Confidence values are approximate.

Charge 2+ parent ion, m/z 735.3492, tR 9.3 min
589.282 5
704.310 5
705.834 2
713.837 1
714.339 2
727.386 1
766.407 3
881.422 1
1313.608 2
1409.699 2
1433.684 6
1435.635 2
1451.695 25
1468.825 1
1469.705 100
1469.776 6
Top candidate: [+57.0215]-PRYDDRYGNTR
Probability correct: 30%
Not ruled out: none
Observed mass: 1468.684 Da
Fragment annotation: y6 (766.407), y7 (881.422), b4 (589.282), b5 (704.310)

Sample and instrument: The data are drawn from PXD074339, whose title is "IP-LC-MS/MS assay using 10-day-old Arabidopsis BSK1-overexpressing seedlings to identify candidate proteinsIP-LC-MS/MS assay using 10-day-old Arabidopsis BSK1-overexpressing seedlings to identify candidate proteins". Material from Arabidopsis thaliana was analysed. Sample conditions: material: seedlings; time: 10 days; extract: anti-GFP immunoprecipitation. The protein sample was treated with trypsin for digestion. Fragmentation: CID; instrument: timsTOF Pro.